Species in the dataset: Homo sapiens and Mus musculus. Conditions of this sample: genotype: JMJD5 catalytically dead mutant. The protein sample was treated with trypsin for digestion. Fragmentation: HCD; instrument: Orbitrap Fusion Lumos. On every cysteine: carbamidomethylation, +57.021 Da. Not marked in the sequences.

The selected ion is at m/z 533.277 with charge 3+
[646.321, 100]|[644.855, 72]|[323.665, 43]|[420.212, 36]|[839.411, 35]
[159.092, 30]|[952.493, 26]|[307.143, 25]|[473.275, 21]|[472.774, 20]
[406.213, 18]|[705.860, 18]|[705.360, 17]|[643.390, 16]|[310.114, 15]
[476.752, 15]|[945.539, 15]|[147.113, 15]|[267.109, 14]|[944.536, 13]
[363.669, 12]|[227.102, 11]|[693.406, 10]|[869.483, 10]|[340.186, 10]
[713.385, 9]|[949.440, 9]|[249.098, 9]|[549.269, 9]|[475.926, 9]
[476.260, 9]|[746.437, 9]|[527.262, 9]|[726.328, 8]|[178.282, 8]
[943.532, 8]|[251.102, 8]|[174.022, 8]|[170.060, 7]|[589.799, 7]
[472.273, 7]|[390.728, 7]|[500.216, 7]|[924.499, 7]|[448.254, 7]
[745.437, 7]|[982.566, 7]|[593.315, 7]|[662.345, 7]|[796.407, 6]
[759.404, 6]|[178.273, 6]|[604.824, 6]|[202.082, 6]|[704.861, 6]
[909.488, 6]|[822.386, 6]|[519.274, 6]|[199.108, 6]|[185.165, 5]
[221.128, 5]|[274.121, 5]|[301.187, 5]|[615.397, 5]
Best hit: [Carbamyl]-EHPRYLIPELCK
Confidence in the match: moderate
Neutral mass: 1596.809 Da
Peak annotations: 147.11 y1 | 307.14 y2 | 549.27 y4 | 646.32 y5 | 323.67 y5^2+ | 759.40 y6 | 644.86 y10^2+ | 713.39 y11^2+ | 475.93 y11^3+ | 310.11 b2 | 726.33 b5 | 363.67 b5^2+ | 839.41 b6 | 420.21 b6^2+ | 952.49 b7 | 476.75 b7^2+ | 589.80 b9^2+ | 822.39 b6-NH3 | 924.50 a7 | 199.11 internal PE-CO | 227.10 internal PE | 274.12 internal LC | 340.19 internal IPE | 500.22 internal PELC | 643.39 internal PRYLI | 476.26 y11^3+ 13C